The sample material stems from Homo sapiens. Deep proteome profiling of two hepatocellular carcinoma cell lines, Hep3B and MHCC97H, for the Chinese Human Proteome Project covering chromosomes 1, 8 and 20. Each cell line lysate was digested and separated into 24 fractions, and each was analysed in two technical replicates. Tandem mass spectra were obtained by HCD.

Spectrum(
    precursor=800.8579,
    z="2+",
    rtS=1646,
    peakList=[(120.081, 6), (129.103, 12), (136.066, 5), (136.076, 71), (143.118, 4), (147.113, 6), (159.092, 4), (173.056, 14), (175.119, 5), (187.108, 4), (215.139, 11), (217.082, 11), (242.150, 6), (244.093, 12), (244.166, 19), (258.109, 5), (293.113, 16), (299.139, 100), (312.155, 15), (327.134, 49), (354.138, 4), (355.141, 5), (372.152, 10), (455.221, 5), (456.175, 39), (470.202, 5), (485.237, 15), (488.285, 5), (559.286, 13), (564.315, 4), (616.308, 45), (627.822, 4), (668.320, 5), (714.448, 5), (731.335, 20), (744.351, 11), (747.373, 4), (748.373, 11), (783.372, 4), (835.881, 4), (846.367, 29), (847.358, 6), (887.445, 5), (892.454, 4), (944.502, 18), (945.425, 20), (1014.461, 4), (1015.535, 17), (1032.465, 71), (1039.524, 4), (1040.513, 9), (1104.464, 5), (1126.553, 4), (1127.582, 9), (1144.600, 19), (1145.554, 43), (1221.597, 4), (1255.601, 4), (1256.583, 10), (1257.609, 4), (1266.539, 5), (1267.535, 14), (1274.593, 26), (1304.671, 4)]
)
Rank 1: YYEISVDDGPWEK
Match confidence: very strong, 99%
Modified residues: none
Elemental formula: C74H101N15O25
Calculated mass: 1599.7093 Da
Precursor error: -5.0 ppm
Explained intensity: 65%
Backbone bonds with an ion: 9 of 12
Taxon: Homo sapiens
Observed mass: 1599.701 Da
Annotated peaks: 129.103 is y1-H2O | 136.076 is imm Y | 147.113 is y1 | 159.092 is imm W | 173.056 is int DG | 187.108 is int SV | 293.113 is int YE | 299.139 is a2 | 327.134 is b2 | 456.175 is b3 | 470.202 is int GPWE | 559.286 is y4 | 616.308 is y5 | 731.335 is y6 | 846.367 is y7 | 945.425 is y8 | 1014.461 is y9-H2O | 1032.465 is y9 | 1145.554 is y10 | 1256.583 is y11-H2O | 1274.593 is y11